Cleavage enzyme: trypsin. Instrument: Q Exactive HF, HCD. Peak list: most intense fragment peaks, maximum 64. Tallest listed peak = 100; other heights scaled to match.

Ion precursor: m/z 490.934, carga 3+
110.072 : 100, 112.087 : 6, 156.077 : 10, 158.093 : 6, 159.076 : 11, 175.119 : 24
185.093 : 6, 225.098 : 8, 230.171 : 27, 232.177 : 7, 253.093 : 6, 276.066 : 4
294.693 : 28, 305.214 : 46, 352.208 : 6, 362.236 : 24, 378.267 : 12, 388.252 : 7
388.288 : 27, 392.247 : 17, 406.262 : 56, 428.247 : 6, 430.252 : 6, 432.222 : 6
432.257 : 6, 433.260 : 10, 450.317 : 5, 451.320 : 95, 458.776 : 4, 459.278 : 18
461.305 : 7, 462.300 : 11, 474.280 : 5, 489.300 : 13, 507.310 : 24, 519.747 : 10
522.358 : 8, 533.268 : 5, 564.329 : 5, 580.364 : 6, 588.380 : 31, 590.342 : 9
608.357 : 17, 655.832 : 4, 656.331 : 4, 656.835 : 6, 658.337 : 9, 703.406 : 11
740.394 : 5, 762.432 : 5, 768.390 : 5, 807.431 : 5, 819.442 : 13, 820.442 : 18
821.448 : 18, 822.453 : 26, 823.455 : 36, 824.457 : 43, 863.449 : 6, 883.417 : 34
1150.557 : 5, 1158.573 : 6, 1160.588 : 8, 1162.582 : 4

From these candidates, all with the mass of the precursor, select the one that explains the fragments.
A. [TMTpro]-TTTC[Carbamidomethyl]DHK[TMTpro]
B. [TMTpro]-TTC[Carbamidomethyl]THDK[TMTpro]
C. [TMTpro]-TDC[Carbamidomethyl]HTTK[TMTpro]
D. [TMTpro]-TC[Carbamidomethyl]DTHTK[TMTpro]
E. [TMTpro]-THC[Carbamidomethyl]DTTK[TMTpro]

A fits best.

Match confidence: high, 99%
Identified fragments: 451.32: y1, 588.38: y2, 294.69: y2++, 703.41: y3, 352.21: y3++, 432.22: y4++, 533.27: y6++, 406.26: b1, 507.31: b2, 608.36: b3, 768.39: b4, 883.42: b5, 489.30: b2-H2O, 590.34: b3-H2O, 378.27: a1, 580.36: a3, 740.39: a4, 225.10: int. DH-CO, 253.09: int. DH, 276.07: int. C[Carbamidomethyl]D, 110.07: immonium H, 305.21: cleaved tag